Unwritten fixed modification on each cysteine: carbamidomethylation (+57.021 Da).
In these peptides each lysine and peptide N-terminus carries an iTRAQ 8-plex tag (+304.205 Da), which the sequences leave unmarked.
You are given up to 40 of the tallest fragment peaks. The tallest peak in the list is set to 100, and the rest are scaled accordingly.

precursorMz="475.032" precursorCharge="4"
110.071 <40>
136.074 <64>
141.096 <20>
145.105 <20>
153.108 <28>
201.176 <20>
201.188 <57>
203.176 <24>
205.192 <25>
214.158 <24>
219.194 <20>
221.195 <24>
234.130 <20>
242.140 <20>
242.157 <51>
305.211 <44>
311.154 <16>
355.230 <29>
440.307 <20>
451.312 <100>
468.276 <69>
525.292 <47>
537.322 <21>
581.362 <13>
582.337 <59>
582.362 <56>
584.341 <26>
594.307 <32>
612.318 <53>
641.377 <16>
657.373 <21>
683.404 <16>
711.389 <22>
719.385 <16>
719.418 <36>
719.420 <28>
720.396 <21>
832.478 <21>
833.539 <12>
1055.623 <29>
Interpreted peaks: 451.31 [y1]; 468.28 [b1]; 136.07 [immonium Y]; 582.36 [y2]; 612.32 [b3]; 525.29 [b2]; 305.21 [cleaved tag]; 110.07 [immonium H]; 719.42 [y3]; 594.31 [b3-H2O]; 355.23 [int. IQL]; 584.34 [a3]; 711.39 [b4]; 537.32 [y6^2]; 832.48 [y4]
Call: YGSVIQLLHMK (99%)
Mods: only the fixed ones; Elemental formula: C73[13C]14H145N21[15N]2O21S; Theoretical neutral mass: 1896.1116 Da; Matched intensity: 52%; Bonds covered: 9 of 10; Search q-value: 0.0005; Protein match: Inositol 1,4,5-trisphosphate receptor (ITPR3, A0ABI7YNJ1); Position in protein: 118-128; Taxon: Felis catus; Measured neutral mass: 1896.099 Da; Residues the ladder does not order: Q6-L7

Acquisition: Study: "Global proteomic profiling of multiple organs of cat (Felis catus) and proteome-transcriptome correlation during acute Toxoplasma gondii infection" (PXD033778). The sample was obtained from Felis catus. Conditions of this sample: time: 7 days post-infection. Cleavage enzyme: trypsin. Instrument = TripleTOF 5600.